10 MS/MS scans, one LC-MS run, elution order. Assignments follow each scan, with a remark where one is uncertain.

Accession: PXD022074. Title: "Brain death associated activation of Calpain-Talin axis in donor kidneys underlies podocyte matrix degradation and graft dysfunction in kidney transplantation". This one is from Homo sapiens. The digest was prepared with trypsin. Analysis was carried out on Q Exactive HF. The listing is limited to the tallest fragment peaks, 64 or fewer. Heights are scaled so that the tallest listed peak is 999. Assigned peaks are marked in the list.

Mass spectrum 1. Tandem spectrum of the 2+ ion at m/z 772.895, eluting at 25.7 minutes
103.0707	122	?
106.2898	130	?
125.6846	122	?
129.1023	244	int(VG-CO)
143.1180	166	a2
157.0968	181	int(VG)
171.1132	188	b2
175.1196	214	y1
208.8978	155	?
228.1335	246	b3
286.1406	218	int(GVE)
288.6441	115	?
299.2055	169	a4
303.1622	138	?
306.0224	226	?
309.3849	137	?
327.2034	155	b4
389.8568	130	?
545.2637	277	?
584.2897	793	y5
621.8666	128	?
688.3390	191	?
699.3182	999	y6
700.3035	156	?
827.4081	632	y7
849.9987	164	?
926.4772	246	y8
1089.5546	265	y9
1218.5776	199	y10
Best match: AVGVEYVKN(+0.98)GQSHR (confident, 98%)
Calculated monoisotopic mass: 1543.7743 Da; Species: Homo sapiens

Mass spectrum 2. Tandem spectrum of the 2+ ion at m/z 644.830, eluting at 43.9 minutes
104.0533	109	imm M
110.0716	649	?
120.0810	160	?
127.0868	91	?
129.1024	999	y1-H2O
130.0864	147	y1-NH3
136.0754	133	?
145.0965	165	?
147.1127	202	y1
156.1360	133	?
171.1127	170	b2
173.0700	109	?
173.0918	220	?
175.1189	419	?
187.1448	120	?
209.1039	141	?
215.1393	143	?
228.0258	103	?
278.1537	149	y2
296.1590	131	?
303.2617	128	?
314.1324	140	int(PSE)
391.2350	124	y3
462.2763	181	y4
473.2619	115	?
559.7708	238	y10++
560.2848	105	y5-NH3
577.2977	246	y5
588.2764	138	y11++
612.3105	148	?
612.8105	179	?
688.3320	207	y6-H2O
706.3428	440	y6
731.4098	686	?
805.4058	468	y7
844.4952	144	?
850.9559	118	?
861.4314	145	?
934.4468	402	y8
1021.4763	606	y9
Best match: IGPSEVEN(+0.98)ALMK (confident, 99%)
Calculated monoisotopic mass: 1287.6381 Da; Species: Homo sapiens

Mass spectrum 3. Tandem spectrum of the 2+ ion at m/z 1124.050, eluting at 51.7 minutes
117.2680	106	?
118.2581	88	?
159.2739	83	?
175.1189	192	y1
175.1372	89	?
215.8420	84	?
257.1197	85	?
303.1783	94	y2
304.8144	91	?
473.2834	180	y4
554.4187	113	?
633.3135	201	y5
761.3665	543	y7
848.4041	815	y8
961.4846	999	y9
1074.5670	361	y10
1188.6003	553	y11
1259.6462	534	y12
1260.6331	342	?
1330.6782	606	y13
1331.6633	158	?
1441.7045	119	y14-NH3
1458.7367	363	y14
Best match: ELSENSQQAANILSGAC(+57.02)GLQR via the M+1 peak (fairly confident, 95%)
Calculated monoisotopic mass: 2245.0757 Da; Species: Homo sapiens

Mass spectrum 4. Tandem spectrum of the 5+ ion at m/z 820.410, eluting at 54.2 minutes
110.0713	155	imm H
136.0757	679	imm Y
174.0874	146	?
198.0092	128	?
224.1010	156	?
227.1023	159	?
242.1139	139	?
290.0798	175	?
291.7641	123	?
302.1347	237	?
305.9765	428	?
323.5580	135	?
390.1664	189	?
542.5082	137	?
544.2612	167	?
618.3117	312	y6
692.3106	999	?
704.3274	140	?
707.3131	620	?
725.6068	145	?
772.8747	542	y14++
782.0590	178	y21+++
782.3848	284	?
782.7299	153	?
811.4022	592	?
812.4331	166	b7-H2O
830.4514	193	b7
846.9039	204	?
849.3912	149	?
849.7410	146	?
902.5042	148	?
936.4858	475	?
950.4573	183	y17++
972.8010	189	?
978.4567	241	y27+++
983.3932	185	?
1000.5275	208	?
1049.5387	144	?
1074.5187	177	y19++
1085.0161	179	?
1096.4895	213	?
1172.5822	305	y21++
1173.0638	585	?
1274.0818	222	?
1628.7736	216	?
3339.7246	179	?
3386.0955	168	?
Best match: INM(+15.99)KDLVVAYGTTENSPVTFAHFPEDTVEQKAESVGR via the M+2 peak (tentative, 55%); else INM(+15.99)KDLVVAYGTTEN(+0.98)SPVTFAHFPEDTVEQKAESVGR via the M+1 peak (doubtful, 5%)
Deamidation and a 13C precursor both add about 1 Da.

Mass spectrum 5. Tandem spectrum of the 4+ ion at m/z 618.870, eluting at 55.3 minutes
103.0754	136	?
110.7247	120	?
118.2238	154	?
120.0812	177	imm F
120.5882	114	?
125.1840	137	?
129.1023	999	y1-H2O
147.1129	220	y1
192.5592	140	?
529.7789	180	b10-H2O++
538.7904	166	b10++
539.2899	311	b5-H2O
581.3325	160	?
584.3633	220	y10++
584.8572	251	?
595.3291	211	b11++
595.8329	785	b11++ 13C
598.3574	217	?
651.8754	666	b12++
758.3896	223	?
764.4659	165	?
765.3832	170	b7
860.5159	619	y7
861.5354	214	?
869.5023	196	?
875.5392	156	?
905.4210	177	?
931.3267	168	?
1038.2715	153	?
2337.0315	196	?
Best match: GKLEEAHPTLIIPPLPEKFIVK via the M+3 peak (fairly confident, 90%)
Calculated monoisotopic mass: 2468.4407 Da; Species: Homo sapiens

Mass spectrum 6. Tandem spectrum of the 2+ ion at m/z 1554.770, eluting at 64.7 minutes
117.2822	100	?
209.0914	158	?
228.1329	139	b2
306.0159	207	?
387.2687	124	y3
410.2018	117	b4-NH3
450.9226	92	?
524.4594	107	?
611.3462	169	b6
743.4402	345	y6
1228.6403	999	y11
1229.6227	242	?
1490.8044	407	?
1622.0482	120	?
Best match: NIAQIAVVM(+15.99)GSC(+57.02)TAGGAYVPAMADENIIVR via the M+1 peak (tentative, 60%)

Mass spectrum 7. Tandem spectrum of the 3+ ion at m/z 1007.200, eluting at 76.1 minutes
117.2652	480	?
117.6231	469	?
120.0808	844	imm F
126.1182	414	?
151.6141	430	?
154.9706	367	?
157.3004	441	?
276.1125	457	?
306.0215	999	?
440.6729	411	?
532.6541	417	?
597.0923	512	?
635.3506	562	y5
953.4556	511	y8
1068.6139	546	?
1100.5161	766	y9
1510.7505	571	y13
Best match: FEPTSILQTLSKYPITVFC(+57.02)SAPTVYR via the M+1 peak (tentative, 60%)

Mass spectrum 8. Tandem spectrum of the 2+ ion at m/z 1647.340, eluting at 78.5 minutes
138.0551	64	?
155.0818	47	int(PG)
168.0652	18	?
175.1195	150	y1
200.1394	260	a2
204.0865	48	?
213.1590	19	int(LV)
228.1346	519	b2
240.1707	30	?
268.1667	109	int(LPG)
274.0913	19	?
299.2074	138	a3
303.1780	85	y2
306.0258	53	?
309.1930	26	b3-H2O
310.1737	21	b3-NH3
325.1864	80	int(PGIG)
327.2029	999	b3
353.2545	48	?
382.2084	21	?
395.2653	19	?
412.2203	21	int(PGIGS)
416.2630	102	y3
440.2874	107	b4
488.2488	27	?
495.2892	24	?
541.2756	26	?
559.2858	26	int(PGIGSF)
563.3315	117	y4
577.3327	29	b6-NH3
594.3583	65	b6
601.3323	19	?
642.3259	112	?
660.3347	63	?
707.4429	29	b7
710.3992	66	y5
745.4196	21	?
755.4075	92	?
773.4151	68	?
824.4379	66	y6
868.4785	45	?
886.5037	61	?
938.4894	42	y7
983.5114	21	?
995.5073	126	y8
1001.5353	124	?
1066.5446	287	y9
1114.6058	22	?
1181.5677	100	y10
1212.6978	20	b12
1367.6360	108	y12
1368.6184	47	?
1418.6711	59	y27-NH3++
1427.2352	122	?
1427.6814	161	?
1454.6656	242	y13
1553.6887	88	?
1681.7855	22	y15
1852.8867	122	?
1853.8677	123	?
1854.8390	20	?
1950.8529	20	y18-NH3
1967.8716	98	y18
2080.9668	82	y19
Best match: NLVLPGIGSFTIIDGNQVSGEDAGNNFFLQR via the M+1 peak (confident, 98%)
Calculated monoisotopic mass: 3291.6524 Da; Species: Homo sapiens

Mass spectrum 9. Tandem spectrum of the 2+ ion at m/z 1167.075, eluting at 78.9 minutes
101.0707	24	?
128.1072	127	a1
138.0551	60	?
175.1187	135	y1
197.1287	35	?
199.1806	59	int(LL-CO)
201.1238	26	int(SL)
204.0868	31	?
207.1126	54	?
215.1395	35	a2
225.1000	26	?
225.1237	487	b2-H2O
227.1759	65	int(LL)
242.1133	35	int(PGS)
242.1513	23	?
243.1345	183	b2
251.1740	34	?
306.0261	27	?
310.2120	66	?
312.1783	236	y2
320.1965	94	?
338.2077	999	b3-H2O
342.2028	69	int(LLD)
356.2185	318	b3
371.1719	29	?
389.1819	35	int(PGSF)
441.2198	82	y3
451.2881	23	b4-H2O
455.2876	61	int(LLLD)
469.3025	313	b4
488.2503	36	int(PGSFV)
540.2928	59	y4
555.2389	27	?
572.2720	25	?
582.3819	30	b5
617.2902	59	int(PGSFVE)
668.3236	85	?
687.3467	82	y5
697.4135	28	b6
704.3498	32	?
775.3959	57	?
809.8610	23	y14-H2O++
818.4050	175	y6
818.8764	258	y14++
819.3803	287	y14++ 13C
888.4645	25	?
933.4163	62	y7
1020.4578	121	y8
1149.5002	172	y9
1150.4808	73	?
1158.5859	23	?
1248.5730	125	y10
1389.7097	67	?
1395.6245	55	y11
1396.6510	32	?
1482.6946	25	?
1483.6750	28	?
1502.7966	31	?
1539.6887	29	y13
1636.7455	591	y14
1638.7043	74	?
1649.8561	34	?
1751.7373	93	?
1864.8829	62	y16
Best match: (+42.01)-ISLLLDPGSFVESDMFVEHR (fairly confident, 85%)
Calculated monoisotopic mass: 2332.1409 Da; Species: Homo sapiens

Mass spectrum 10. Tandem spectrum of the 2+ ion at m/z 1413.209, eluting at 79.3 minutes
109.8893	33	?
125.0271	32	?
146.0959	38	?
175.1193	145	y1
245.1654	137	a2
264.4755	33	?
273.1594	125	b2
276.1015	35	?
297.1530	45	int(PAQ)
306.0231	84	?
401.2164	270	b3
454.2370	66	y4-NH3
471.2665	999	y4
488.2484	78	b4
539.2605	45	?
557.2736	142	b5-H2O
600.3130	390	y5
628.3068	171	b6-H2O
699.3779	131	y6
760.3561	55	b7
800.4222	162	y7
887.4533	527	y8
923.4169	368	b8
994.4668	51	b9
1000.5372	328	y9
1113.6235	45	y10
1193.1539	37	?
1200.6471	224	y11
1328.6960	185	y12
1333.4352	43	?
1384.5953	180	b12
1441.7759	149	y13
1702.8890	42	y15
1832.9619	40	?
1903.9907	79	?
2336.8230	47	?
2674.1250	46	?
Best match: (+26.02)-VFQSSANYAENFIQSIISTVEPAQR (fairly confident, 90%)
Calculated monoisotopic mass: 2824.4032 Da; Species: Homo sapiens